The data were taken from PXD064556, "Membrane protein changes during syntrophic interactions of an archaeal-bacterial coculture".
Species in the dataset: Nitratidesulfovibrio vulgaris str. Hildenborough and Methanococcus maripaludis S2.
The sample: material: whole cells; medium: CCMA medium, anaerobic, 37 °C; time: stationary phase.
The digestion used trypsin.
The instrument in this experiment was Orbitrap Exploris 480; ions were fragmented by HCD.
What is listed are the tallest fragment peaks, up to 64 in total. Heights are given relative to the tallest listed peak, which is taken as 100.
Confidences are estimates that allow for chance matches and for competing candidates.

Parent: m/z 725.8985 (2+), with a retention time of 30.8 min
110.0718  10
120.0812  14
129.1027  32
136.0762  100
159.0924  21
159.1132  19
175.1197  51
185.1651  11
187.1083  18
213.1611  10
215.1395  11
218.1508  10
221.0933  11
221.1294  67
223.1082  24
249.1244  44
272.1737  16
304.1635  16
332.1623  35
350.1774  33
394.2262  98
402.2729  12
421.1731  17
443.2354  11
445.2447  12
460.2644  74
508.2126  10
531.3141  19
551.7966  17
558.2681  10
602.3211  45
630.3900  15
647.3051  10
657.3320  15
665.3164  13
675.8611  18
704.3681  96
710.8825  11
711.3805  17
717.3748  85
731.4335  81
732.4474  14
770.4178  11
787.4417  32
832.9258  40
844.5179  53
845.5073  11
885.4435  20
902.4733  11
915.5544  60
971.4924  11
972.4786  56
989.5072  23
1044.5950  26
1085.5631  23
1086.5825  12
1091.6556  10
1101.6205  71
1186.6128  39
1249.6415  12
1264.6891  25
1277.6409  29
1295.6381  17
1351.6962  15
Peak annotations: 129.1027 -> y(1)-18, 136.0762 -> Y immonium, 159.1132 -> a(2), 187.1083 -> b(2), 218.1508 -> y(2), 332.1623 -> b(3)-18, 402.2729 -> y(4), 421.1731 -> int(YGEA), 531.3141 -> y(5), 630.3900 -> y(6), 731.4335 -> y(7), 844.5179 -> y(8), 902.4733 -> b(9)-18, 915.5544 -> y(9), 1044.5950 -> y(10), 1101.6205 -> y(11), 1264.6891 -> y(12)
Match: VSYGEAITVEALAK [almost certain, 99%]
PTMs: none
Formula: C65H107N15O22
Calculated monoisotopic mass: 1449.7715 Da
Error: +7.5 ppm
Matched intensity: 32%
Backbone bonds with an ion: 10 of 13
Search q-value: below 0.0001
Protein match: Proteasome subunit alpha (psmA, Q6M0L9)
Protein positions: 103-116
Organism: Methanococcus maripaludis
Neutral mass: 1449.782 Da
Order not fixed by the main ion series: V1-S2, A11-L12, A13-K14
Further peaks fit a co-eluting peptide: TFTLSDIVDRER (2+), giving 175.1197 -> y(1), 249.1244 -> b(2), 304.1635 -> y(2), 460.2644 -> y(3), 665.3164 -> b(6), 787.4417 -> y(6), 989.5072 -> y(8), 1277.6409 -> b(11)